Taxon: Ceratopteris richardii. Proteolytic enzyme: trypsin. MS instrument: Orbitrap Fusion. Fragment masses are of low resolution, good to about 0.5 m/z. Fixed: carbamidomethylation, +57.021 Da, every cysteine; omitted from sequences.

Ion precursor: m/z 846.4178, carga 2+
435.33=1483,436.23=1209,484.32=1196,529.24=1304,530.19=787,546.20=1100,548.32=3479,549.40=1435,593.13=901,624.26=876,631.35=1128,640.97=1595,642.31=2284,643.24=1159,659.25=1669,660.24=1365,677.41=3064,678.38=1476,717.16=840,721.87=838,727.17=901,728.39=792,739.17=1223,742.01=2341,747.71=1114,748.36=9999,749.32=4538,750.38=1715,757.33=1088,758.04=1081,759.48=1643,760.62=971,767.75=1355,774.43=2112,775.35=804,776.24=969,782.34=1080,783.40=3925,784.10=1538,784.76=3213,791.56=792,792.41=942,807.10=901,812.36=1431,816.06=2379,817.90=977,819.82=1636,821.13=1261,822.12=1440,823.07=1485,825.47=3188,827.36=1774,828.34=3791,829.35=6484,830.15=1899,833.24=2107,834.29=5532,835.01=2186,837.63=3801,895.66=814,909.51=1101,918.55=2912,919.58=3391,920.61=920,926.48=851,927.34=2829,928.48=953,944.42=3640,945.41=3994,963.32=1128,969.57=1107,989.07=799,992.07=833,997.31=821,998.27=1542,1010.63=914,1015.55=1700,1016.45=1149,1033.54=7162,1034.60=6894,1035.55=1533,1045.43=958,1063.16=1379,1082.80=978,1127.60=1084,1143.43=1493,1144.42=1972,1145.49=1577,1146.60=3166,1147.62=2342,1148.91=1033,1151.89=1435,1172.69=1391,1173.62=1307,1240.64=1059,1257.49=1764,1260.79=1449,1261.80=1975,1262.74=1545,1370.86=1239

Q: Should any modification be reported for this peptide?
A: Yes, namely oxidation on M15.

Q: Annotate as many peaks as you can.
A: 435.33 = y3+ +LM(ox)R | 548.32 = y4+ +L | 677.41 = y5+ +E | 748.36 = y6+ +A | 918.55 = y8+ +AV | 1033.54 = y9+ +D | 1146.60 = y10+ +L | 1260.79 = y11+ +N | 546.20 = b6+ | 659.25 = b7+ +L | 944.42 = b10+ +DAV | 1144.42 = b12+ +AE | 529.24 = b6-NH3+ | 642.31 = b7-NH3+ | 757.33 = b8-NH3+ | 827.36 = b9-H2O+ | 828.34 = b9-NH3+ | 631.35 = a7+ | 1015.55 = b11+ or y9-H2O+ | 837.63 = p-H2O++ | 549.40 = y4+ 13C | 643.24 = b7-NH3+ 13C | 678.38 = y5+ 13C | 749.32 = y6+ 13C | 1145.49 = b12+ 13C | 1147.62 = y10+ 13C

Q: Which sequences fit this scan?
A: ASDSANLDAVAELLM(ox)R (0.99)

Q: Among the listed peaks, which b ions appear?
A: b6, b7, b10 and b12.

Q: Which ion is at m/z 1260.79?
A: m/z 1260.79 is labelled y11+, which refers to the last 11 residues (NLDAVAELLMR), charge 1+.

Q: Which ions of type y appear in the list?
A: y3, y4, y5, y6, y8, y9, y10 and y11.

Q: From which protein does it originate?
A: glutamate synthase (ferredoxin) (KP509_38G027700, A0A8T2Q2J3), residues 370 to 385.